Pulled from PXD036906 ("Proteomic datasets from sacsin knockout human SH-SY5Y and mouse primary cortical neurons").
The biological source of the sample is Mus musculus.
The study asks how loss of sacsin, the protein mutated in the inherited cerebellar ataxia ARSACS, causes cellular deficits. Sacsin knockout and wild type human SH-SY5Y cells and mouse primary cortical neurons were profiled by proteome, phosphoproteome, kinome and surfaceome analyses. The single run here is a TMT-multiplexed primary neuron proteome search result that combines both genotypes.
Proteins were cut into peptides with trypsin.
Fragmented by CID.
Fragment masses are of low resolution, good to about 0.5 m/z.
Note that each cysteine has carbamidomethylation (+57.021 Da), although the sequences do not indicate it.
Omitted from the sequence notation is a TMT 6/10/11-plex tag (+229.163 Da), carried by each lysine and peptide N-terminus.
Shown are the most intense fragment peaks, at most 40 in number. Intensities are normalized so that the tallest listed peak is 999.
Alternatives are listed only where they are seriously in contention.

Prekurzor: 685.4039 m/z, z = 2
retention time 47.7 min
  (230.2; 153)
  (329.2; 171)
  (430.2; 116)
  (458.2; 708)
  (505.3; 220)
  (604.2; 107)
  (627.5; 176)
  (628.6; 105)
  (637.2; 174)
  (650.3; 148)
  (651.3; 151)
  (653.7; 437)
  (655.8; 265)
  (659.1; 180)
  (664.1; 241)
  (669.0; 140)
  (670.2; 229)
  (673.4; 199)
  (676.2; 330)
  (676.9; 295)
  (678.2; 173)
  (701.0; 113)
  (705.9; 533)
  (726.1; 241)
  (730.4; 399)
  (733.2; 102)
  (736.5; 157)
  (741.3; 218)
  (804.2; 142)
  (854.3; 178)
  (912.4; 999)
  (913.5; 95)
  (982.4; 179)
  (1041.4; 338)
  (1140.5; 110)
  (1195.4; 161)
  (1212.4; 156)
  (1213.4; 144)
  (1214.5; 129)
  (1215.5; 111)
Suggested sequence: VEPSVLQVNR
Confidence in the match: 99%
Modifications: only the fixed ones
Precursor error: +0.3 ppm
Share of listed intensity explained: 38%
Backbone bonds with an ion: 6 of 9
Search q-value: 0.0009
Protein: Sorting nexin-16 (Snx16, Q8C080)
Species: Mus musculus
Neutral mass: 1368.793 Da
Order taken from the database: P3-V5, V8-N9
Fragment ions: y8 (912.4), y9 +E (1041.4), b1 +V (329.2), b2 +E (458.2), b5 +PSV (741.3), b6 +L (854.3), b7 +Q (982.4), b9 +VN (1195.4), a2 (430.2), precursor-H2O^2 (676.2), y8+i (913.5)